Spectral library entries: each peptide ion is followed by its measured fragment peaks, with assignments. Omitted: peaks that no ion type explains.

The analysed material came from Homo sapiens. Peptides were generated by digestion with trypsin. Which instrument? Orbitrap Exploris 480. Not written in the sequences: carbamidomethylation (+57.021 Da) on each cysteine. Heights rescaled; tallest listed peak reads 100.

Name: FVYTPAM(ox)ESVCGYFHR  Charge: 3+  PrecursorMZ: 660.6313
110.07   3% "Imm-H"
120.08   100% "Imm-F"
133.04   3% "Imm-C(cam)"
136.08   29% "Imm-Y"
141.10   9% "internal PA-CO"
169.10   11% "internal PA"
175.12   16% "y1"
219.15   85% "a2"
237.12   12% "internal YT-CO"
247.14   28% "b2"
252.14   5% "internal TPA-H2O"
263.14   2% "internal VY"
265.12   8% "internal YT"
270.15   3% "internal TPA"
277.09   4% "internal M(ox)E"
312.18   9% "y2"
316.13   12% "internal PAM(ox)"
410.21   4% "b3"
420.18   4% "y6++"
445.18   11% "internal PAM(ox)E"
459.25   12% "y3"
511.25   2% "b4"
532.21   4% "internal PAM(ox)ES"
619.27   6% "y10-CH4SO++"
622.31   6% "y4"
631.28   2% "internal PAM(ox)ESV"
651.28   11% "y10++"
654.79   5% "y11-CH4SO++"
686.79   9% "y11++"
703.32   43% "y12-CH4SO++"
726.31   7% "y12-H2O++"
735.32   67% "y12++"
753.84   8% "y13-CH4SO++"
785.84   12% "y13++"
822.33   3% "y6-NH3"
839.36   54% "y6"
867.38   3% "y14++"
938.43   22% "y7"
1025.46   37% "y8"
1136.49   5% "y9-H2O"
1154.50   31% "y9"
1237.54   17% "y10-CH4SO"
1308.58   11% "y11-CH4SO"
1372.58   9% "y11"
1405.63   11% "y12-CH4SO"
1469.63   10% "y12"
Certainty: high

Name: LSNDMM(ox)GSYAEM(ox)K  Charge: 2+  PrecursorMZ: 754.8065
129.10   34% "y1-H2O"
136.08   28% "Imm-Y"
147.11   26% "y1"
173.13   29% "a2"
294.15   46% "y2"
317.11   51% "internal SND"
361.12   12% "internal NDM"
405.18   20% "y3-H2O"
423.19   19% "y3"
494.23   39% "y4"
657.29   44% "y5"
737.35   76% "y7-CH4SO"
744.32   18% "y6"
801.34   100% "y7"
884.38   72% "y8-CH4SO"
948.38   63% "y8"
1015.42   43% "y9-CH4SO"
1079.42   23% "y9"
1130.45   29% "y10-CH4SO"
1194.45   20% "y10"
1244.49   22% "y11-CH4SO"
1331.52   20% "y12-CH4SO"
Certainty: high

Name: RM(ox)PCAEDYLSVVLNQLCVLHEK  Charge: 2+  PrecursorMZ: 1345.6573
110.07   12% "Imm-H"
112.09   1% "Imm-R-NH3"
276.16   2% "y2"
304.14   2% "b2"
356.20   2% "internal LNQ"
380.19   2% "internal LHE"
395.20   2% "y3-H2O"
413.22   19% "y3"
526.30   11% "y4"
625.37   4% "y5"
660.79   3% "b11-H2O++"
697.31   2% "b6-CH4SO"
719.33   2% "b12++"
761.31   1% "b6"
785.40   7% "y6"
812.34   13% "b7-CH4SO"
876.34   7% "b7"
896.93   3% "b15++"
898.48   3% "y7"
953.47   2% "b16++"
975.40   1% "b8-CH4SO"
1026.54   2% "y8"
1088.49   2% "b9-CH4SO"
1140.59   3% "y9"
1152.48   1% "b9"
1194.09   2% "y20++"
1208.09   3% "b20++"
1253.67   3% "y10"
1272.61   5% "b21++"
1274.58   2% "b11-CH4SO"
1313.66   100% "parent-CH4SO++"
1336.65   7% "parent-H2O++"
1352.74   2% "y11"
1373.66   2% "b12-CH4SO"
1437.65   1% "b12"
1486.74   1% "b13-CH4SO"
Certainty: high

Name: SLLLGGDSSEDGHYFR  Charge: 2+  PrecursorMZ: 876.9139
171.11   1% "internal LG"
173.13   28% "a2"
201.12   48% "b2"
296.20   2% "b3-H2O"
314.21   34% "b3"
322.19   5% "y2"
485.25   7% "y3"
505.72   1% "y8++"
549.24   3% "y9++"
606.75   2% "y10++"
622.31   3% "y4"
635.26   4% "y11++"
654.77   3% "y12-H2O++"
663.77   16% "y12++"
679.33   31% "y5"
711.31   4% "y13-H2O++"
720.31   15% "y13++"
776.86   6% "y14++"
794.36   9% "y6"
923.40   6% "y7"
1010.43   11% "y8"
1079.45   2% "y9-H2O"
1097.47   25% "y9"
1212.49   10% "y10"
1269.51   24% "y11"
1308.52   8% "y12-H2O"
1326.53   100% "y12"
1421.61   3% "y13-H2O"
1439.62   39% "y13"
1552.70   8% "y14"
Certainty: high

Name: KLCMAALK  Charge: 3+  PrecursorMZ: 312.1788
129.10   87% "y1-H2O"
130.09   56% "y1-NH3"
133.04   15% "Imm-C(cam)"
147.11   100% "y1"
201.61   14% "b3++"
242.19   17% "b2"
260.20   50% "y2"
331.23   57% "y3"
363.12   4% "internal CMA"
385.19   17% "b3-NH3"
516.23   2% "b4-NH3"
604.30   4% "b5"
Certainty: high